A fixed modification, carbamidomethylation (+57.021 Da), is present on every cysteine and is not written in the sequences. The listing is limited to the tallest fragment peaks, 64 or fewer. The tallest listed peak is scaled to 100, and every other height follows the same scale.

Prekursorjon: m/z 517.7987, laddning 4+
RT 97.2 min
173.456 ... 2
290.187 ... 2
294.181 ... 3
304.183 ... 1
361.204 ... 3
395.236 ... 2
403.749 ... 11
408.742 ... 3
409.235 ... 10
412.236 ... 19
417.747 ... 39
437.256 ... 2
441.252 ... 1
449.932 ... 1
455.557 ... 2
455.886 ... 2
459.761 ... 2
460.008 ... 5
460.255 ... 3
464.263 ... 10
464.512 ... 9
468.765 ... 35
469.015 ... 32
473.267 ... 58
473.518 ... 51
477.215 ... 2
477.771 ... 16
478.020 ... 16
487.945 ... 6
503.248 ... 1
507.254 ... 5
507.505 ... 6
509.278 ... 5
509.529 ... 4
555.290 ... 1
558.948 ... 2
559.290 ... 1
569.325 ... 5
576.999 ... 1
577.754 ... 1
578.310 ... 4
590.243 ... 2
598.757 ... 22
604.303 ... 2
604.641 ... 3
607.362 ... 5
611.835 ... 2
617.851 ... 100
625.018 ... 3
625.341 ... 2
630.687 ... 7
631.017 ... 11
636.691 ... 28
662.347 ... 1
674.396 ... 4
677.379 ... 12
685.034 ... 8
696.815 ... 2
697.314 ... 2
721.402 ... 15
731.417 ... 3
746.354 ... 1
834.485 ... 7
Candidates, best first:
  LHLSGVNLPGIHQQGIVSAK	60%
Identified fragments: 569.325 y11 2+, 617.851 y12 2+ +P, 412.236 y12 3+, 674.396 y13 2+ +L, 449.932 y13 3+, 731.417 y14 2+ +N, 487.945 y14 3+, 607.362 b6, 304.183 b6 2+, 721.402 b7 +N, 361.204 b7 2+, 834.485 b8 +L, 417.747 b8 2+, 408.742 b8-H2O 2+, 409.235 b8-NH3 2+

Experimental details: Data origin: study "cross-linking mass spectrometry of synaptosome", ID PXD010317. Sample species: Mus musculus. Synaptosomes/microsomes isolated by sucrose-gradient centrifugation, cross-linked with 1 mM DSSO, reduced, alkylated, Lys-C/trypsin digested, SCX fractionated; C18 reversed-phase LC on Orbitrap with CID-MS2-MS3-ETD-MS2 acquisition. Sample conditions: run type: fraction series; strain: C57BL/6; material: cerebellum; extract: synaptosome fraction; treatment: DSSO cross-linking; fraction: SCX fraction 19. Proteolysis: trypsin. Spectra were acquired by CID fragmentation; the instrument was LTQ Orbitrap Elite.